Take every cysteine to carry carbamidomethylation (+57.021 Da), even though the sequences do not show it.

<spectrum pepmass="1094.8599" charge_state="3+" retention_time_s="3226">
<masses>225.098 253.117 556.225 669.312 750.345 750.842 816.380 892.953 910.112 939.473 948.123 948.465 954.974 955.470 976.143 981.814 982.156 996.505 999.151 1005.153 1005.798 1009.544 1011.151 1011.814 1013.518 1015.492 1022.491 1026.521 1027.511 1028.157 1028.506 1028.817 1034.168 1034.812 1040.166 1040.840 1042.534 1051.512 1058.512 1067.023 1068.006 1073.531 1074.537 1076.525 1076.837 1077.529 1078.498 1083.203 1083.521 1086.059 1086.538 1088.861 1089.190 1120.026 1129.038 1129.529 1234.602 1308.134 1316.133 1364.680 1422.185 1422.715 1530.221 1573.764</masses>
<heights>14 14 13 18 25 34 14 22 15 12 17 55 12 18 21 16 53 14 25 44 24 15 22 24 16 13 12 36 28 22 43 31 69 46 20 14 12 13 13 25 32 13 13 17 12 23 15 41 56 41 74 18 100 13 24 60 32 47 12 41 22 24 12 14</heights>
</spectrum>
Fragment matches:
m/z 225.098: b2
m/z 253.117: y2
m/z 556.225: y5
m/z 669.312: y6
m/z 750.345: b13++
m/z 750.842: b13++ 13C
m/z 816.380: y7
m/z 954.974: b17++
m/z 955.470: b17++ 13C
m/z 1026.521: y9
m/z 1078.498: b19++
m/z 1088.861: precursor-H2O+++
m/z 1089.190: precursor-NH3+++
m/z 1120.026: b20-H2O++
m/z 1129.038: b20++
Likeliest peptide: HSAMLLSMDHFTQPAKLCSTPLFLDTSSF (probable)
Mods: only the fixed ones; Elemental formula: C146H224N36O44S3; Precursor error: +0.6 ppm; Matched intensity: 22%; Backbone bonds with an ion: 9 of 28; Measured neutral mass: 3281.558 Da

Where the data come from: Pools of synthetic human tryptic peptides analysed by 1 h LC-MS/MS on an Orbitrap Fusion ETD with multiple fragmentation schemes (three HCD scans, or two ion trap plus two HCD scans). Recorded for this sample: run type: standard. The technique used to fragment the peptides was HCD. Origin: chemical peptide synthesis.